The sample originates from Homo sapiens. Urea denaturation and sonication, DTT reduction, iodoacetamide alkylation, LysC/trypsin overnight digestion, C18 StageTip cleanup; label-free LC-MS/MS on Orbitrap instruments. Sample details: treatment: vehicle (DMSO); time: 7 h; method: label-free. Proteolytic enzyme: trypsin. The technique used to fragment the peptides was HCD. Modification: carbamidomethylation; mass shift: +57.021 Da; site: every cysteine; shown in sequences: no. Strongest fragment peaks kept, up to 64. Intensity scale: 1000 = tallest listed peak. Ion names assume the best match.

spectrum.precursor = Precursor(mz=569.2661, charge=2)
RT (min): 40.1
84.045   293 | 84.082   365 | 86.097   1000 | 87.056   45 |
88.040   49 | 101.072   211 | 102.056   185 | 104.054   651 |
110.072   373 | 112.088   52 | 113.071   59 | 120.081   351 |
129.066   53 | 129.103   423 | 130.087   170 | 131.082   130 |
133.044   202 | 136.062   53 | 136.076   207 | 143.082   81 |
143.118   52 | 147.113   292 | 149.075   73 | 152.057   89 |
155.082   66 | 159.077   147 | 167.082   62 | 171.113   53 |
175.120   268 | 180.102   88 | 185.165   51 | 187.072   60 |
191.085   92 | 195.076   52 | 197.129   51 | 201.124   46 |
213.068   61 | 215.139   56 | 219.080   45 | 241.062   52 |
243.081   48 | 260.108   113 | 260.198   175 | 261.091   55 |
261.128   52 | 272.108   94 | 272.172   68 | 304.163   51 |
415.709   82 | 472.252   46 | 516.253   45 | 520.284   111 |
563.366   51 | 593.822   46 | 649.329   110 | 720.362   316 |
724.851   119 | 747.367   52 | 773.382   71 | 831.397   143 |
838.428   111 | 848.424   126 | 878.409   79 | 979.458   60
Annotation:
- 147.113: y1 +K
- 260.198: y2 +L
- 520.284: y4 +ME
- 649.329: y5 +E
- 720.362: y6 +A
- 848.424: y7 +Q
- 979.458: y8 +M
- 159.077: b2 +AS
- 129.103: y1-H2O
- 130.087: y1-NH3
- 831.397: y7-NH3
- 415.709: y7-H2O++
- 272.108: b3-H2O
- 131.082: a2
- 191.085: int(SM-CO)
- 219.080: int(SM)
- 243.081: int(EM-H2O)
- 260.108: int(MQ)
- 261.091: int(EM)
- 84.045: imm E-H2O
- 84.082: imm K-NH3
- 86.097: imm L/I
- 101.072: imm Q
- 102.056: imm E
- 104.054: imm M
Putative peptide: ASMQAEMELK - 0.99
Mods: none | Chemical formula: C46H80N12O17S2 | Calculated mass: 1136.5206 Da | Explained intensity: 61% | Bond coverage: 7 of 9 | Residues whose order the peaks leave open: A1-S2, M7-E8